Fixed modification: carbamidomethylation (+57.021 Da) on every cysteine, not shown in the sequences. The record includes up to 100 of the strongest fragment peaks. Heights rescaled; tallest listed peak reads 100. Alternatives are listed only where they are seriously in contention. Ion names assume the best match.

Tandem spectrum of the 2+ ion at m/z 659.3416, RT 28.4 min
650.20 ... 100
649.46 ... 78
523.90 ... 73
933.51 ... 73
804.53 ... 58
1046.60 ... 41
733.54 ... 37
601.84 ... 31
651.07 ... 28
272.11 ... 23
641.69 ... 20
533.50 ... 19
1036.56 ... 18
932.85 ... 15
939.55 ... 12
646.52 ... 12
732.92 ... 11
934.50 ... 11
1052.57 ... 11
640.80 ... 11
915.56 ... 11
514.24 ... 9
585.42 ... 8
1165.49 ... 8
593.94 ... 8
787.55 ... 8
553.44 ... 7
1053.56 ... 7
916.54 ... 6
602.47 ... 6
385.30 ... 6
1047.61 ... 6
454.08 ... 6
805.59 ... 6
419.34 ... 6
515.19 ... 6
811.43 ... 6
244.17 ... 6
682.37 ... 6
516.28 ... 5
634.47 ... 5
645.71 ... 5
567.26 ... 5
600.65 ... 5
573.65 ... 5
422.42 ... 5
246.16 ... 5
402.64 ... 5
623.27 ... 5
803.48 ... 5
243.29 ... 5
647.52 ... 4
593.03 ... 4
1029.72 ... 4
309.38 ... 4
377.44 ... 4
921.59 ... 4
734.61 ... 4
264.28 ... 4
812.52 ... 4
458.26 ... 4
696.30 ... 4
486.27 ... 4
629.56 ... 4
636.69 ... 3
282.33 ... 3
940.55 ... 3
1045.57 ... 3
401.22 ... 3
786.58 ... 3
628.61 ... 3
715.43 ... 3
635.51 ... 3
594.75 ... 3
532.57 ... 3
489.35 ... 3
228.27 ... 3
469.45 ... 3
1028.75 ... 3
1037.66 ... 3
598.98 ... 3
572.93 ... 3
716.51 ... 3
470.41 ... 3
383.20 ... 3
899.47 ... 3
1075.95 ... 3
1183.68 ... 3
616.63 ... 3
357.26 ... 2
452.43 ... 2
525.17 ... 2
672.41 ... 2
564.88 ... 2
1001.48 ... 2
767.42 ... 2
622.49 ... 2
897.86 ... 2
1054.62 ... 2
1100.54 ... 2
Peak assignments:
a3 244.17
b3 272.11
y2 282.33
a4 357.26
b4 385.30
y3-H2O 401.22
y3 419.34
a5 486.27
b5 514.24
y9++ 523.90
y4 533.50
b6-H2O 567.26
b6 585.42
y11++ 601.84
y5 646.52
y5 isotope 647.52
parent-H2O++ 650.20
b7 672.41
y6-H2O 715.43
y6 733.54
y6 isotope 734.61
b8-H2O 767.42
y7 804.53
y7 isotope 805.59
b9 899.47
y8-H2O 915.56
y8 933.51
y8 isotope 934.50
b10 1036.56
b10 isotope 1037.66
y9 1046.60
y9 isotope 1047.61
b11 1165.49
Candidates, best first:
1) DGVIEASINHEK(+6.02) - 0.99
Modifications: a heavy SILAC label on K12
Theoretical neutral mass: 1316.6668 Da
Precursor error: +1.4 ppm
Source protein: 26S proteasome non-ATPase regulatory subunit 3 (Psmd3, P14685)
Position in protein: 440-451
Order taken from the database: G2-V3

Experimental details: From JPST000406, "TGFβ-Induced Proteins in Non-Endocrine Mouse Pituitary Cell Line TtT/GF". Species sampled: Mus musculus. Conditions of this sample: strain: TtT/GF; material: cultured cells; silac mix: vehicle (light) and TGFβ (heavy); fraction: fraction 4. Protein digestion was performed with trypsin. Mass spectrometer: LTQ Orbitrap. Fragment tolerance: 0.5 m/z.